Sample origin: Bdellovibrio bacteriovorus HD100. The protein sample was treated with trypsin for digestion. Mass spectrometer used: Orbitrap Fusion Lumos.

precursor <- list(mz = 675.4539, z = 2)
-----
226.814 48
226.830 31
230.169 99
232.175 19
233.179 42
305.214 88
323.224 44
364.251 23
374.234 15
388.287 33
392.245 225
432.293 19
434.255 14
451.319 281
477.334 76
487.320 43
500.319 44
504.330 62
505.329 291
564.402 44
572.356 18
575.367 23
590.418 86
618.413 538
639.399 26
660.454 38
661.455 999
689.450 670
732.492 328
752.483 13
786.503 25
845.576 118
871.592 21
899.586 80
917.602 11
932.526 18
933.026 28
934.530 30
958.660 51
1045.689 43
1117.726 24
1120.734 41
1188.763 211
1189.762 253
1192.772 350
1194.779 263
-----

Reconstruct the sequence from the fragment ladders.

The precursor at m/z 675.4539 with charge 2+ has a neutral mass of 1348.893 Da.

Beginning at water plus a proton (19.018), read the y ions from the C-terminus:
y1 451.319: +432.301 = K(+304.21)
y2 564.402: +113.083 = L/I
y3 661.455: +97.053 = P
y4 732.492: +71.037 = A
y5 845.576: +113.084 = L/I
y6 958.660: +113.084 = L/I
The gap from the last y ion to the whole peptide (MH+) is 391.24, which corresponds to S with the terminal +304.21

The b ions, taken from the N-terminus, build up from a proton (1.007):
b1 392.245: +391.238 = S with the terminal +304.21
b2 505.329: +113.084 = L/I
b3 618.413: +113.084 = L/I
b4 689.450: +71.037 = A
b5 786.503: +97.053 = P
b6 899.586: +113.083 = L/I
Subtract the last b ion from the whole peptide (MH+, less water): 432.30 = K(+304.21)

The spectrum is assigned to [TMTpro]-SLLAPLK[TMTpro], calculated mass 1348.894 Da. The mass differences alone cannot distinguish L from I.

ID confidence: 0.99
Assigned peaks:
y(3)	661.455
b(4)	689.450
b(3)	618.413
y(4)	732.492
b(2)	505.329
y(1)	451.319
b(1)	392.245
y(5)	845.576
cleaved tag	305.214
a(3)	590.418
b(6)	899.586
a(2)	477.334
y(6)	958.660
y(2)	564.402
b(2)-H2O	487.320
b(5)	786.503
a(1)	364.251
a(6)	871.592